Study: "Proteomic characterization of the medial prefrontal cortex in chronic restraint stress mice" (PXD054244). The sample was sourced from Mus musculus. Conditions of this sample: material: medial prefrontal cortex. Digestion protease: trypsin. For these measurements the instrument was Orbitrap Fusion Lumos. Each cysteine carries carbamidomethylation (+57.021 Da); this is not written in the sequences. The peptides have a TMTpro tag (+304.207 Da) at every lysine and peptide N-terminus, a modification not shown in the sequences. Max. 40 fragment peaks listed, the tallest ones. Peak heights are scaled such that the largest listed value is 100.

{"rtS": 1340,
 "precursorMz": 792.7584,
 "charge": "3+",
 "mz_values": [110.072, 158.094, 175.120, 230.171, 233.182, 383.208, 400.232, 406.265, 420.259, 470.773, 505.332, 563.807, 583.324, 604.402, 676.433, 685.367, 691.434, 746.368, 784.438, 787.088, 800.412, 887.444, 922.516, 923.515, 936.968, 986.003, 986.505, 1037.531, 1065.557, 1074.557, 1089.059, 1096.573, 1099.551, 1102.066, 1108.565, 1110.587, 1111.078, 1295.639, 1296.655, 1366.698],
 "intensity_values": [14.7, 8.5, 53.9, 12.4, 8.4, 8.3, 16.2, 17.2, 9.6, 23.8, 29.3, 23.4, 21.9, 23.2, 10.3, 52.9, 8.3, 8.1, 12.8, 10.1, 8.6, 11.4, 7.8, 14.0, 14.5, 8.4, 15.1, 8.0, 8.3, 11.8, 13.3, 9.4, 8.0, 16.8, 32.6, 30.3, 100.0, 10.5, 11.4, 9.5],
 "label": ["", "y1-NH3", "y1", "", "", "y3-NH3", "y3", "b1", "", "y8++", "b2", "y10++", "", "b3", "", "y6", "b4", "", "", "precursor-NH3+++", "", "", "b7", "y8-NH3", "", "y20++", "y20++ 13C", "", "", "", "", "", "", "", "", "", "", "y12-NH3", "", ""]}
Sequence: TVVSSGSAAGEGEVRPSTPQR
Reliability: 99%
PTMs: only the fixed ones | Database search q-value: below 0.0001 | Organism: Mus musculus | Neutral mass: 2375.253 Da